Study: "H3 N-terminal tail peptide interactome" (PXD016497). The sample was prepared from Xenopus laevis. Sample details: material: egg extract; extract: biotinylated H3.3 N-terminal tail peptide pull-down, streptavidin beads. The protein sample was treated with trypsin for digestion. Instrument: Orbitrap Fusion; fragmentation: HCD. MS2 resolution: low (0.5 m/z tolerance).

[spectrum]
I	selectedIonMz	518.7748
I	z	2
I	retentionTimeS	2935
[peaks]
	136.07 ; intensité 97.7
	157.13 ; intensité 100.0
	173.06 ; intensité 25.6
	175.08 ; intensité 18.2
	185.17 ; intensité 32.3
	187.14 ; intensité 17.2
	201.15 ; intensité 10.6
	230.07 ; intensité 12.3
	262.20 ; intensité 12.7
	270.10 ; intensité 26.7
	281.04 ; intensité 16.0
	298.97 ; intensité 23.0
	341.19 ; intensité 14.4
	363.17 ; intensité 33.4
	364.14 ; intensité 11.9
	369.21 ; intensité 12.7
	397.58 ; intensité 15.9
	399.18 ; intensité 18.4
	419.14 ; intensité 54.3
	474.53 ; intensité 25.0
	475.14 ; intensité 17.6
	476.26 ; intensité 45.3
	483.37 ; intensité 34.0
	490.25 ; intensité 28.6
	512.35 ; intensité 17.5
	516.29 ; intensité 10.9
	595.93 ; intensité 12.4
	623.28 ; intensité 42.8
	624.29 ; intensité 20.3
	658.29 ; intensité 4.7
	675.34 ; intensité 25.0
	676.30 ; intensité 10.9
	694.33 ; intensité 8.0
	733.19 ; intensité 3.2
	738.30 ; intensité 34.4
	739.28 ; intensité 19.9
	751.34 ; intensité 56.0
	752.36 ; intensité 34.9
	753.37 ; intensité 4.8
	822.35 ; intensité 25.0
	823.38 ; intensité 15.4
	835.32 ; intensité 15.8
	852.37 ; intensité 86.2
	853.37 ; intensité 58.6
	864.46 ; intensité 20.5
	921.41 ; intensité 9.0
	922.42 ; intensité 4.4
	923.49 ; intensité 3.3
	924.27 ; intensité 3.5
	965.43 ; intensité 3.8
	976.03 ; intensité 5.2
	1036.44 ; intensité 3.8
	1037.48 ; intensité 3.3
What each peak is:
m/z 175.08: y1 +R
m/z 363.17: y3 +ST
m/z 476.26: y4 +L
m/z 623.28: y5 +F
m/z 738.30: y6 +D
m/z 852.37: y7 +N
m/z 965.43: y8 +L
m/z 483.37: y8²⁺
m/z 185.17: b2 +AL
m/z 835.32: y7-NH3
m/z 281.04: b3-H2O
m/z 157.13: a2
m/z 364.14: y3 iso1
m/z 624.29: y5 iso1
m/z 739.28: y6 iso1
m/z 853.37: y7 iso1
Rank 1: ALNDFLSTR (99%)
PTMs: none
Precursor error: +0.1 ppm
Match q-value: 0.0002
From protein: Cysteine--tRNA ligase, cytoplasmic (cars1.S, A0A1L8GE24)
Species: Xenopus laevis
Precursor neutral mass: 1035.535 Da
Order taken from the database: S7-T8